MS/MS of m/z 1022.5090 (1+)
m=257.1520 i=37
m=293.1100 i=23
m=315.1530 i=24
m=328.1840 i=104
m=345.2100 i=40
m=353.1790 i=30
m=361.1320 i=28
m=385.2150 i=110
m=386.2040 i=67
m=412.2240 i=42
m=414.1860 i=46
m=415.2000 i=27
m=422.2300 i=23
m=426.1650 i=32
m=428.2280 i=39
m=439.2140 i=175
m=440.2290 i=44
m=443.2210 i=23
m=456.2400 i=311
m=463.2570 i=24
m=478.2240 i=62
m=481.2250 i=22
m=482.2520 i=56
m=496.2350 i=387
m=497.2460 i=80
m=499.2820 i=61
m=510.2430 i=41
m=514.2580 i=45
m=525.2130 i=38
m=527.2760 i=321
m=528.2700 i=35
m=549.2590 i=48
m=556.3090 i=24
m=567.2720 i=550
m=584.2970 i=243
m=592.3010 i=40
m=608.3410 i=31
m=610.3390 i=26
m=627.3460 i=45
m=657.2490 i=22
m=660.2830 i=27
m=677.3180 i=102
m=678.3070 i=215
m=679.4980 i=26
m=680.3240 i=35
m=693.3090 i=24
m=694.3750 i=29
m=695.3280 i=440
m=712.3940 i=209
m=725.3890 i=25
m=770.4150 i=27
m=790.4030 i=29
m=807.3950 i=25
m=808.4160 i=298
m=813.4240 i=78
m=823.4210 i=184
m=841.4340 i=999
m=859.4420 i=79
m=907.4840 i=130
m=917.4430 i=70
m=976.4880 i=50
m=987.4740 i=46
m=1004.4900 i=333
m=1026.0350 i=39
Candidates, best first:
- DVIQAGKEY (near certain, 99%)
Theoretical neutral mass: 1021.5080 Da
Intensity explained: 80%
Bonds covered: 8 of 8
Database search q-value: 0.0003
From protein: DnaJ homolog subfamily C member 8 (DNAJC8, O75937)
Precursor neutral mass: 1021.502 Da
Order not fixed by the main ion series: none
Assignments: {"y3": 439.2140, "y4": 496.2350, "y5": 567.2720, "y6": 695.3280, "y7": 808.4160, "y8": 907.4840, "b3": 328.1840, "b4": 456.2400, "b5": 527.2760, "b6": 584.2970, "b7": 712.3940, "b8": 841.4340, "y2-H2O": 293.1100, "y4-H2O": 478.2240, "y5-H2O": 549.2590, "y6-H2O": 677.3180, "y6-NH3": 678.3070, "y7-H2O": 790.4030, "b7-H2O": 694.3750, "b8-H2O": 823.4210, "a5": 499.2820, "a6": 556.3090, "precursor-H2O": 1004.4900, "internal-QAGK": 385.2150, "internal-AGKE": 386.2040, "y4 M+1": 497.2460, "b5 M+1": 528.2700}

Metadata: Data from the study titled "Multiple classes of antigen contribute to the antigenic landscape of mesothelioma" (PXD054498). This sample is of Homo sapiens origin. The study maps the HLA class I immunopeptidome of mesothelioma to find candidate vaccine antigens such as cancer-testis antigens, endogenous retrovirus peptides and modified peptides. This deposit holds four pleural effusion cell samples, one per patient with epithelioid mesothelioma, each analysed once; there is no control group. Sample details: material: pleural effusion cells; clinical group: epithelioid malignant pleural mesothelioma; extract: HLA class I peptides (W6/32 immunoprecipitation). No protease was added before measurement. Analysis was carried out on Bruker Daltonics timsTOF series.